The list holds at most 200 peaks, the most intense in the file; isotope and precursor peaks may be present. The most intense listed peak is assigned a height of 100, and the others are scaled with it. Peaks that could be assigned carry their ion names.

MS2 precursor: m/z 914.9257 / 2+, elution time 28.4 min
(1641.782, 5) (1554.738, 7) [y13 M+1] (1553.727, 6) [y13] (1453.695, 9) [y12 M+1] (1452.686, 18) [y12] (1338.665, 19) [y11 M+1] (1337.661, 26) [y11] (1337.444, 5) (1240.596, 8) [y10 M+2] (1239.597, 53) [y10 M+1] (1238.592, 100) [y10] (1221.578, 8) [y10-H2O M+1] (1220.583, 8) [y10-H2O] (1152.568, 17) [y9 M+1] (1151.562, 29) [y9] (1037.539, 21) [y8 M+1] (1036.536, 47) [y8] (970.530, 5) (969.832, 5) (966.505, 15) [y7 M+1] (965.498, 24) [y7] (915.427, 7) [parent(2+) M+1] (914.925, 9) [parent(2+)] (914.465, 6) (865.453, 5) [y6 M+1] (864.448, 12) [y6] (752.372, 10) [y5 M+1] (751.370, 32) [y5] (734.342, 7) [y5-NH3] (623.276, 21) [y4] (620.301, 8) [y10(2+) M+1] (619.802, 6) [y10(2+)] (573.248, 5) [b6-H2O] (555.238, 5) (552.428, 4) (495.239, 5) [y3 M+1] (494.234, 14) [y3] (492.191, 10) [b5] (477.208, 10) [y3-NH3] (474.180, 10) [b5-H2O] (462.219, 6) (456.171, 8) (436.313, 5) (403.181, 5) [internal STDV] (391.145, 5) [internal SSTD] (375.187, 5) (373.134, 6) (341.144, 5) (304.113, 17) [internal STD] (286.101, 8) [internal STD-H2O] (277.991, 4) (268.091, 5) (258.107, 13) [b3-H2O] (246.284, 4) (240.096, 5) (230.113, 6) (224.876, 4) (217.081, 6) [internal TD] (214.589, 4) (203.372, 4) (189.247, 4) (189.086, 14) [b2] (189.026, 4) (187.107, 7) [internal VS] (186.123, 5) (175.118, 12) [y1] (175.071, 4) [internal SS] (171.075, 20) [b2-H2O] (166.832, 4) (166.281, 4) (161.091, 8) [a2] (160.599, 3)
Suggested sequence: TSSTDVSDATIKEW[Trp->Kynurenin]ER (90%)
Modified residues: oxidation to kynurenine on W14
Formula: C75H121N21O32
Share of listed intensity explained: 85%
Protein match: UspA domain protein (Fjoh_2708, A5FGE1)
Location: 193-208
Organism: Flavobacterium johnsoniae
Residues the ladder does not order: T1-S2, W14-E15

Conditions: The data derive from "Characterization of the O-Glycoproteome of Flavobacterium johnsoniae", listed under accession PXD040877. Material from Flavobacterium johnsoniae UW101 was analysed. Experimental condition: strain: UW101; material: soluble fraction; extract: SDS-PAGE gel bands, trypsin digest. Digestion enzyme: trypsin. The measurements were made on Orbitrap Fusion Lumos.